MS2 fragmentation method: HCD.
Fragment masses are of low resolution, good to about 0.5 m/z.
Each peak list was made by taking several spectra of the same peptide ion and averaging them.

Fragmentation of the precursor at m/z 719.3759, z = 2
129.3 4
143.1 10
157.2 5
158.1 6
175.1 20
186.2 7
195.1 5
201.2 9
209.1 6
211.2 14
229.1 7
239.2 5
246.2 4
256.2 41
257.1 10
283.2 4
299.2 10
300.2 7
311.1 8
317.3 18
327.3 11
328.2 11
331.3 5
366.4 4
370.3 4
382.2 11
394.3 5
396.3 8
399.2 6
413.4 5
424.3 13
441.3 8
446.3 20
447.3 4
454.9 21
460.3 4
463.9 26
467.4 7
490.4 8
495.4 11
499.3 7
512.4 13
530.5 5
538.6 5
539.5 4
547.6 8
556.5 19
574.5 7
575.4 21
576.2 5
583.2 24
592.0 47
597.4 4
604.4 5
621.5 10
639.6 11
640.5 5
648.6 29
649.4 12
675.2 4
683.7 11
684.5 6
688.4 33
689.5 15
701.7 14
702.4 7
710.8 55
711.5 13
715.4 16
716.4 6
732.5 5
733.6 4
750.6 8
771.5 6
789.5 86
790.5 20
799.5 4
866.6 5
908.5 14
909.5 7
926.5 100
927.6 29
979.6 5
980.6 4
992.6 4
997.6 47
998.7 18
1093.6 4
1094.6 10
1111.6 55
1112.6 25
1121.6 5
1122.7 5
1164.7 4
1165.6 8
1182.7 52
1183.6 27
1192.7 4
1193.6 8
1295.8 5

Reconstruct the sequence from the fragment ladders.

The uncharged mass of the precursor at m/z 719.3759 (2+) is 1436.737 Da.

With water plus a proton (19.018) as the starting point, the y ladder from the C-terminus reads:
y1 175.1: +156.1 = R
y2 246.2: +71.1 = A
y3 317.3: +71.1 = A
y4 446.3: +129.0 = E
y5 575.4: +129.1 = E
y6 688.4: +113.0 = L/I
y7 789.5: +101.1 = T
y8 926.5: +137.0 = H
y9 997.6: +71.1 = A
y10 1111.6: +114.0 = N
y11 1182.7: +71.1 = A
y12 1295.8: +113.1 = L/I
Whole peptide (MH+) minus the last y ion: 141.9 = perhaps A + A

b series, read from the N-terminus, beginning at a proton (1.007):
b2 143.1: +142.1 = perhaps A + A
b3 256.2: +113.1 = L/I
b4 327.3: +71.1 = A
b5 441.3: +114.0 = N
b6 512.4: +71.1 = A
b7 649.4: +137.0 = H
b8 750.6: +101.2 = T
b10 992.6: +242.0 = possibly E + L/I, or K/Q + N
b11 1121.6: +129.0 = E
b12 1192.7: +71.1 = A
From the end of the b ladder to the whole peptide (MH+, less water): 227.0 = possibly A + R, or K/Q + V, or L/I + N

Sequence with mass gaps: [142.1 Da]LANAHTLEEAAR. Mass does not tell L from I, so L stands for either.

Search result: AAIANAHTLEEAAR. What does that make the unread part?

Gap 142.1 -> AA (142.074)
Whole peptide: calculated 1436.737 Da, measured 1436.737.

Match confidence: near certain, 99%
Peaks accounted for: 926.5 (y8+) | 789.5 (y7+) | 710.8 (precursor-H2O++) | 1111.6 (y10+) | 1182.7 (y11+) | 592.0 (y11++) | 997.6 (y9+) | 256.2 (b3+) | 688.4 (y6+) | 648.6 (y12++) | 927.6 (y8+ iso1) | 1183.6 (y11+ iso1) | 463.9 (y8++) | 1112.6 (y10+ iso1) | 575.4 (y5+) | 446.3 (y4+) | 790.5 (y7+ iso1) | 175.1 (y1+) | 556.5 (y10++) | 998.7 (y9+ iso1) | 317.3 (y3+) | 689.5 (y6+ iso1) | 908.5 (y8-H2O+) | 512.4 (b6+) | 424.3 (b5-NH3+) | 649.4 (b7+) | 495.4 (b6-NH3+) | 327.3 (b4+) | 621.5 (a7+) | 1094.6 (y10-NH3+) | 299.2 (a4+ or y3-H2O+) | 143.1 (b2+) | 1165.6 (y11-NH3+) | 441.3 (b5+) | 750.6 (b8+) | 499.3 (y9++) | 229.1 (y2-NH3+) | 158.1 (y1-NH3+) | 771.5 (y7-H2O+) | 1295.8 (y12+) | 576.2 (y5+ iso1) | 413.4 (a5+) | 157.2 (y1-H2O+) | 979.6 (y9-H2O+) | 732.5 (b8-H2O+) | 1121.6 (b11+) | 447.3 (y4+ iso1) | 992.6 (b10+) | 1192.7 (b12+) | 246.2 (y2+)